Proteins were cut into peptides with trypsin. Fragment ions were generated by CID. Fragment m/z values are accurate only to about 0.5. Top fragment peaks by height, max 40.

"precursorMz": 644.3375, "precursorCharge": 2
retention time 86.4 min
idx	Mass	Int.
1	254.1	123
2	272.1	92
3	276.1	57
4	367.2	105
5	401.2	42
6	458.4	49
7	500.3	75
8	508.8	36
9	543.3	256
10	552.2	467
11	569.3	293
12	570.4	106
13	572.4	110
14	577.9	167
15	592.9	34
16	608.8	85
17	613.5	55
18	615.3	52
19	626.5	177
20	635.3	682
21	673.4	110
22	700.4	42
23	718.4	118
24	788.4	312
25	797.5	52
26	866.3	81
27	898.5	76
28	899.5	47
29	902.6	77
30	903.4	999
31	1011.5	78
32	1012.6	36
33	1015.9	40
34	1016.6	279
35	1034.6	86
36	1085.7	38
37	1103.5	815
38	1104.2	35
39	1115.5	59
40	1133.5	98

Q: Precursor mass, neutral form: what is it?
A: 1286.660 Da, obtained as 2 × (m/z − 1.00728).

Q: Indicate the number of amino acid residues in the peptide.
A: 12 residues long.

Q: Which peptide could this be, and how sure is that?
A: ALSLDDTNGFVK[Label:13C(6)15N(2)] - 99%

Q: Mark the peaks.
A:
254.1: b3-H2O or y2
272.1: b3
367.2: b4-H2O
401.2: y3
458.4: y4
500.3: b5
508.8: y9^2
543.3: y10-H2O^2
552.2: y10^2
572.4: y5
608.8: y11^2
615.3: b6
635.3: precursor-H2O^2
673.4: y6
788.4: y7
903.4: y8
1016.6: y9
1034.6: b10
1103.5: y10
1115.5: b11-H2O
1133.5: b11

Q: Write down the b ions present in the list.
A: b3, b5, b6, b10 and b11.

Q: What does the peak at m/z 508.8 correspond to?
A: At m/z 508.8: y9^2, corresponding to the last 9 residues (LDDTNGFVK), charge 2+.

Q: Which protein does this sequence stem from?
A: Dihydrolipoyl dehydrogenase (pdhD, P0A0E8), residues 388 to 399; it is shared, with other genes numbering 3.

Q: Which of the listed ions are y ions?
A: y3, y4, y5, y6, y7, y8, y9, y10 and y11.